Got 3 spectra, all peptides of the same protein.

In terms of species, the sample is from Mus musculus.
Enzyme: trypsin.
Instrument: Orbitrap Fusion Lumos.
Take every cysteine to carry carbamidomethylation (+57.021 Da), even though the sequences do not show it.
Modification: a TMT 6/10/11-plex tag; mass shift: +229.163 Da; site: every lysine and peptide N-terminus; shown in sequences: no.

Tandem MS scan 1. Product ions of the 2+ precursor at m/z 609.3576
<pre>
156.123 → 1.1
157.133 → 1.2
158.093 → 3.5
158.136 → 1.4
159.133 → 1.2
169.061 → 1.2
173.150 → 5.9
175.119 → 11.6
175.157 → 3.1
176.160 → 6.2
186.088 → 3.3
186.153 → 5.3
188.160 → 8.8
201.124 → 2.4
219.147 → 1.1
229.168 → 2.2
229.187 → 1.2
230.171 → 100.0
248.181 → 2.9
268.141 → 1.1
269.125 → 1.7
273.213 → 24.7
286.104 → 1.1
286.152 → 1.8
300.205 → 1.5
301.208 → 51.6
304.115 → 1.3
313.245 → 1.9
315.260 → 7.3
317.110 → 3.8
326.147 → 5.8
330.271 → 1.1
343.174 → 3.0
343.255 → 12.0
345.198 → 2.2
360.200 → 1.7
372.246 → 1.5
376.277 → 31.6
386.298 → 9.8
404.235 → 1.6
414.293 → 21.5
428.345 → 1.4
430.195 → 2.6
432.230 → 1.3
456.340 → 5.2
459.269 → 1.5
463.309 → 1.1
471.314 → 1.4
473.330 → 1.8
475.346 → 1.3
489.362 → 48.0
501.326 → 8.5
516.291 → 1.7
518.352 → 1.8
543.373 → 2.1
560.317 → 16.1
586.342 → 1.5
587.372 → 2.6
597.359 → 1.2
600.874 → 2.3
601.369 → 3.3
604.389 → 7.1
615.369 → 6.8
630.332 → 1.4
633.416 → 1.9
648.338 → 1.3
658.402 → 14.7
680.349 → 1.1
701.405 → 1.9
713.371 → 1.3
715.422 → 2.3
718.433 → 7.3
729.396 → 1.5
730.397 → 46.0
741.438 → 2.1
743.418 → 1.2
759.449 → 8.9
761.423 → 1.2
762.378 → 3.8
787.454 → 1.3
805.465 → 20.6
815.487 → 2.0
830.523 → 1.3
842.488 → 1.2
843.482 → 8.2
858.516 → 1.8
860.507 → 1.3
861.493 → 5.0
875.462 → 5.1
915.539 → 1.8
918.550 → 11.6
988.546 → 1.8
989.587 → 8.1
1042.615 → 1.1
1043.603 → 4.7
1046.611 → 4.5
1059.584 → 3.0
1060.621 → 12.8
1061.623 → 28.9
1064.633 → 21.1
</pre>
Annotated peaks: {"175.119": "y1", "360.200": "y3", "459.269": "y4", "560.317": "y5", "762.378": "y7", "875.462": "y8", "343.255": "b1", "456.340": "b2", "543.373": "b3", "658.402": "b4", "759.449": "b5", "858.516": "b6", "915.539": "b7", "1043.603": "b8", "158.093": "y1-NH3", "286.152": "y2-NH3", "343.174": "y3-NH3", "741.438": "b5-H2O", "315.260": "a1", "428.345": "a2", "830.523": "a6", "230.171": "intact tag"}
Match: LISDTVGQR [near certain]

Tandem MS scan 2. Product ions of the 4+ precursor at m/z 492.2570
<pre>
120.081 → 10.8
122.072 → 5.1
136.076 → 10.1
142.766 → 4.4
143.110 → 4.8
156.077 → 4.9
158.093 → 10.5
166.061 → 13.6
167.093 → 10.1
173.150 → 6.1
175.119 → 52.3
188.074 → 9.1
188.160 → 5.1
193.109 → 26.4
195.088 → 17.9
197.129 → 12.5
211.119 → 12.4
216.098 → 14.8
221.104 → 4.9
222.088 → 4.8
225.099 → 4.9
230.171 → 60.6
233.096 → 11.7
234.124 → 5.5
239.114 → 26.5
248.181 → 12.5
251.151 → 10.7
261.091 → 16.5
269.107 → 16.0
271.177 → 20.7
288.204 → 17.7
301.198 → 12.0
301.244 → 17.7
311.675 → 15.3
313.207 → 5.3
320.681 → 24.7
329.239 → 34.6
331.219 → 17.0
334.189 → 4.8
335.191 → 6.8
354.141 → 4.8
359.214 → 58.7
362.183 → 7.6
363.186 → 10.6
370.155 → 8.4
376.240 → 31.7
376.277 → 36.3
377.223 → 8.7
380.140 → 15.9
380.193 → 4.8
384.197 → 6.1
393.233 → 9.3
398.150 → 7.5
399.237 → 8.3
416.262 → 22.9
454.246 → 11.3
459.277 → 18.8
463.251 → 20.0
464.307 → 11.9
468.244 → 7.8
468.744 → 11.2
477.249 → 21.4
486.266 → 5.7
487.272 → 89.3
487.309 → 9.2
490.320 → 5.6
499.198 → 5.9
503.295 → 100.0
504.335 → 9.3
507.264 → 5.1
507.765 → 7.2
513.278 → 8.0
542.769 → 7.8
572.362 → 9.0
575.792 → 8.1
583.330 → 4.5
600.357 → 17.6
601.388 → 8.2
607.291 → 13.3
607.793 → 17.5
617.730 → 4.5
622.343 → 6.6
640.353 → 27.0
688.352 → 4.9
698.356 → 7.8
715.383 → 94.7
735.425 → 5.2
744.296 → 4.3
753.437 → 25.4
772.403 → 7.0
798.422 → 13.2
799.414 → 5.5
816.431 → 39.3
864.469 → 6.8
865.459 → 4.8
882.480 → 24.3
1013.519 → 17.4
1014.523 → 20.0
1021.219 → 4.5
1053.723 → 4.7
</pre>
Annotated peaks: {"175.119": "y1", "288.204": "y2", "416.262": "y3", "503.295": "y4", "640.353": "y5", "320.681": "y5++", "753.437": "y6", "377.223": "y6++", "882.480": "y7", "1013.519": "y8", "507.264": "y8++", "575.792": "y9++", "384.197": "y9+++", "359.214": "b1", "487.272": "b2", "600.357": "b3", "715.383": "b4", "816.431": "b5", "477.249": "b6++", "542.769": "b7++", "607.291": "b8++", "158.093": "y1-NH3", "271.177": "y2-NH3", "399.237": "y3-NH3", "486.266": "y4-NH3", "622.343": "y5-H2O", "311.675": "y5-H2O++", "735.425": "y6-H2O", "864.469": "y7-H2O", "865.459": "y7-NH3", "583.330": "b3-NH3", "698.356": "b4-NH3", "798.422": "b5-H2O", "468.244": "b6-H2O++", "331.219": "a1", "459.277": "a2", "572.362": "a3", "211.119": "int TH-CO", "216.098": "int SQ", "221.104": "int TH-H2O", "225.099": "int HS", "233.096": "int ME-CO", "239.114": "int TH", "251.151": "int LH", "261.091": "int ME", "269.107": "int HM", "354.141": "int DTH", "362.183": "int ELH-H2O", "370.155": "int THM", "380.140": "int HME-H2O", "380.193": "int ELH", "398.150": "int HME", "499.198": "int THME", "230.171": "intact tag", "607.793": "b8++ isotope", "1014.523": "y8 isotope"}
Match: EQLDTHMELHSQLR [near certain]

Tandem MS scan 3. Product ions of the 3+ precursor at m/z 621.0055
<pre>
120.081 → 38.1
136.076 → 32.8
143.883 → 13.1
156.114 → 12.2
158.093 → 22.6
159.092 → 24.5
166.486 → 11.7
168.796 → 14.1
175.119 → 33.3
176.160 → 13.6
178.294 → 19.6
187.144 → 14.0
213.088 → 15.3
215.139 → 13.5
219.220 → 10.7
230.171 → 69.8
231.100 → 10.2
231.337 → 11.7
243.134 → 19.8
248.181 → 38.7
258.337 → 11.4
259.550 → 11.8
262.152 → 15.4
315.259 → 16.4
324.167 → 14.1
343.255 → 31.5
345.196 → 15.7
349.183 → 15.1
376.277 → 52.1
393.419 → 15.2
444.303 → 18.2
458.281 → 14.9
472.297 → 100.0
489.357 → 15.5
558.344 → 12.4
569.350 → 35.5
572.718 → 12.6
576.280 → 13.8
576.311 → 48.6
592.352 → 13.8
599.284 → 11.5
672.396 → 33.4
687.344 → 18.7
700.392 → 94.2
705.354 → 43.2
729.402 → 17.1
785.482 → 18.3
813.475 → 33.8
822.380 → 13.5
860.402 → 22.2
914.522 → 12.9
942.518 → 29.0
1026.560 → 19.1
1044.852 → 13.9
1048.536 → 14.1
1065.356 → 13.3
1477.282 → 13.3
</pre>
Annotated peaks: {"175.119": "y1", "262.152": "y2", "349.183": "y3", "576.311": "y5", "705.354": "y6", "1048.536": "y9", "343.255": "b1", "472.297": "b2", "569.350": "b3", "700.392": "b4", "813.475": "b5", "942.518": "b6", "158.093": "y1-NH3", "687.344": "y6-H2O", "315.259": "a1", "444.303": "a2", "672.396": "a4", "785.482": "a5", "914.522": "a6", "187.144": "int TL-CO", "213.088": "int ET-H2O", "215.139": "int TL", "231.100": "int ET", "243.134": "int LE", "230.171": "intact tag"}
Match: IEPMLETLENLSSR [near certain]

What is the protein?
Microtubule-actin cross-linking factor 1, isoforms 6/7 (Macf1, Q69ZZ9).